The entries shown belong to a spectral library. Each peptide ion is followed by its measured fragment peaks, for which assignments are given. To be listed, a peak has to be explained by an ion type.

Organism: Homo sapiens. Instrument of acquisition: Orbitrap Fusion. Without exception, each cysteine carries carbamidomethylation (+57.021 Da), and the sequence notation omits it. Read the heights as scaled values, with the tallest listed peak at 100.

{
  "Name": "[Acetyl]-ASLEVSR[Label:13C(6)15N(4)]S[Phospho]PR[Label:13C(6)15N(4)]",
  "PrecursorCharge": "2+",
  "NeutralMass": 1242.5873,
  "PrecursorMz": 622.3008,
  "msms": [[173.128,1,"int SL-CO"],[185.127,7,"y1"],[187.108,1,"int VS"],[201.087,2,"b2"],[201.123,1,"int SL"],[243.133,1,"int LE"],[282.180,34,"y2"],[286.175,1,"a3"],[296.160,4,"b3-H2O"],[314.171,4,"b3"],[351.202,1,"y3-H3PO4"],[352.209,2,"y6-H3PO4++"],[443.215,4,"b4"],[516.787,2,"y9-H3PO4++"],[522.261,1,"y8++"],[565.778,1,"y9++"],[573.312,100,"parent-H3PO4++"],[604.340,2,"y5-H3PO4"],[613.297,2,"parent-H2O++"],[702.323,2,"y5"],[795.419,2,"b7"],[801.386,2,"y6"],[832.448,3,"y7-H3PO4"],[864.443,21,"b8-H3PO4"],[930.421,1,"y7"],[934.426,2,"a8"],[961.492,1,"b9-H3PO4"],[962.427,3,"b8"]]
}
Posterior probability: 0.95

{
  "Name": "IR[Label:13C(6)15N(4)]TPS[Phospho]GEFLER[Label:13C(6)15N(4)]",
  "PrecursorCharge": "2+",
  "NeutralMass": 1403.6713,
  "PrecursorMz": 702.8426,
  "msms": [[185.127,6,"y1"],[263.175,3,"b2-NH3"],[280.201,3,"b2"],[353.254,1,"a3"],[381.249,3,"b3"],[547.322,2,"b5-H3PO4"],[574.323,2,"y4"],[653.855,100,"parent-H3PO4++"],[693.838,4,"parent-H2O++"],[733.388,2,"b7-H3PO4"],[760.386,3,"y6"],[829.409,1,"y7-H3PO4"],[880.452,1,"b8-H3PO4"],[926.461,7,"y8-H3PO4"],[1027.506,3,"y9-H3PO4"],[1122.580,3,"b10-H3PO4"]]
}
Posterior probability: 0.98

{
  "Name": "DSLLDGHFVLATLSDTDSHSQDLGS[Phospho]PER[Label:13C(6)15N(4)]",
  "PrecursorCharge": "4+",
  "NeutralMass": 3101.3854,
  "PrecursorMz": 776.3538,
  "msms": [[120.079,20,"Imm-F"],[173.126,12,"int SL-CO"],[175.069,21,"a2"],[185.125,36,"y1"],[201.120,13,"int SL"],[203.063,21,"b2"],[225.095,13,"int SH"],[298.136,48,"b3-H2O"],[316.146,21,"b3"],[411.217,84,"y3"],[537.257,38,"y5-H3PO4"],[549.277,11,"b10++"],[559.262,12,"y10-H3PO4++"],[602.775,27,"y11-H3PO4++"],[635.230,11,"y5"],[650.340,31,"y6-H3PO4"],[651.763,14,"y11++"],[710.331,13,"a7"],[710.808,23,"y13-H3PO4++"],[711.314,28,"y13-H3PO4++ isotope"],[738.324,21,"b7"],[748.318,21,"y6"],[759.801,24,"y13++"],[765.361,19,"y7-H3PO4"],[768.322,25,"y14-H3PO4++"],[811.836,100,"y15-H3PO4++"],[817.312,19,"y14++"],[851.829,11,"y15-H2O++"],[852.318,14,"y15-NH3++"],[857.391,13,"a8"],[860.822,54,"y15++"],[863.343,12,"y7"],[868.375,33,"y16-H3PO4++"],[885.395,53,"b8"],[893.411,19,"y8-H3PO4"],[917.372,24,"y16++"],[917.861,13,"y16++ isotope"],[918.897,22,"y17-H3PO4++"],[954.423,17,"y18-H3PO4++"],[980.447,56,"y9-H3PO4"],[984.457,100,"b9"],[1078.417,26,"y9"],[1097.537,50,"b10"],[1168.575,33,"b11"],[1251.612,50,"b12-H2O"],[1269.625,19,"b12"]]
}
Posterior probability: 0.99

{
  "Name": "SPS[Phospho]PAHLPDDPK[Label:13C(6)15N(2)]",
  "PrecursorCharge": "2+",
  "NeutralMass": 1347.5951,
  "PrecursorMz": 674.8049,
  "msms": [[137.115,7,"y1-H2O"],[155.125,7,"y1"],[157.095,2,"a2"],[185.090,5,"b2"],[223.152,1,"int HL-CO"],[234.166,13,"y2-H2O"],[251.147,5,"int HL"],[252.176,100,"y2"],[254.110,9,"b3-H3PO4"],[306.152,3,"int PAH"],[328.109,1,"int PDD"],[350.178,2,"y3-NH3"],[367.202,2,"y3"],[415.213,4,"y7++"],[419.234,8,"int PAHL"],[441.193,1,"int LPDD"],[499.256,6,"y9++"],[533.766,6,"y10-H3PO4++"],[559.255,3,"b6-H3PO4"],[561.268,1,"y5-H2O"],[579.274,15,"y5"],[582.764,1,"y10++"],[625.808,8,"parent-H3PO4++"],[629.236,1,"a6"],[631.304,2,"int PAHLPD"],[657.230,3,"b6"],[672.335,7,"b7-H3PO4"],[692.359,4,"y6"],[770.311,3,"b7"],[829.415,6,"y7"],[997.501,9,"y9"],[999.434,13,"b10-H3PO4"],[1066.514,1,"y10-H3PO4"],[1097.408,12,"b10"]]
}
Posterior probability: 0.99